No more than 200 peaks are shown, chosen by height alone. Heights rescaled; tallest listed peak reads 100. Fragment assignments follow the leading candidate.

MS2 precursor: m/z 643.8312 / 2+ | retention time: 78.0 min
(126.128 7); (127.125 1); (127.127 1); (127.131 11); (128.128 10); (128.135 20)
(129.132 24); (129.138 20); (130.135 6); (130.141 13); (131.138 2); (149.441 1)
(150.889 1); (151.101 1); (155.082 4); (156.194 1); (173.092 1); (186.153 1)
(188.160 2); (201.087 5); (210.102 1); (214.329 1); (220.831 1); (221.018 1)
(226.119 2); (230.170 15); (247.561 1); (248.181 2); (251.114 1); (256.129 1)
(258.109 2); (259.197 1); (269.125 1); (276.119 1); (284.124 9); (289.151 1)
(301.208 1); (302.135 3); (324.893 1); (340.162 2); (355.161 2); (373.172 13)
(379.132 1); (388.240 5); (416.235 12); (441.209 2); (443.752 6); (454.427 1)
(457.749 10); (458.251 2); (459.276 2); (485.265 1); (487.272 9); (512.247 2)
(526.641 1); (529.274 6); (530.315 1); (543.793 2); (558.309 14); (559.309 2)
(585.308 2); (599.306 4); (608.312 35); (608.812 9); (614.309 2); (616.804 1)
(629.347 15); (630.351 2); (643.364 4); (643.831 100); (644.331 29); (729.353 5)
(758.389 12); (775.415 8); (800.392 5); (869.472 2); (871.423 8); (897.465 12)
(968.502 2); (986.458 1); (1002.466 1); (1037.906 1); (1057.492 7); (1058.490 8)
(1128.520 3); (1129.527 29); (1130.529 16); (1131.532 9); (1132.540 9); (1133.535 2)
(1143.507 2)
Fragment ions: 276.119 [y3] | 373.172 [y4] | 529.274 [y5] | 729.353 [y7] | 800.392 [y8] | 871.423 [y9] | 416.235 [b2] | 487.272 [b3] | 558.309 [b4] | 629.347 [b5] | 758.389 [b6] | 457.749 [b7(2+)] | 599.306 [b10(2+)] | 201.087 [y2-H2O] | 258.109 [y3-H2O] | 355.161 [y4-H2O] | 512.247 [y5-NH3] | 897.465 [b7-NH3] | 259.197 [a1] | 388.240 [a2] | 459.276 [a3] | 530.315 [a4] | 643.831 [precursor(2+)] | 155.082 [int. PG] | 284.124 [int. PGE] | 230.170 [intact tag] | 126.128 [reporter] | 127.125 [reporter] | 127.127 [reporter] | 127.131 [reporter] | 128.128 [reporter] | 128.135 [reporter] | 129.132 [reporter] | 129.138 [reporter] | 130.135 [reporter] | 130.141 [reporter] | 131.138 [reporter] | 458.251 [b7(2+) iso1] | 559.309 [b4 iso1] | 630.351 [b5 iso1] | 644.331 [precursor(2+) iso1]
Top candidate: [+229.1629]-GEAAAERPGEA (99%)
Precursor error: +1.0 ppm
Share of listed intensity explained: 69%
Protein: Myristoylated alanine-rich C-kinase substrate (MARCKS, P29966)
Protein's organism: Homo sapiens
Measured neutral mass: 1285.648 Da

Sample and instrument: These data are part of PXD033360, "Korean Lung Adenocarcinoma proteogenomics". Taxonomy: Homo sapiens. Conditions of this sample: material: lung tissue; clinical group: never-smoker lung adenocarcinoma without EGFR or ALK alteration; extract: tryptic peptides, high-pH reversed-phase fraction, global proteome; fraction: 20. Cleaved with trypsin. Fragmentation by HCD; spectra measured on Q Exactive.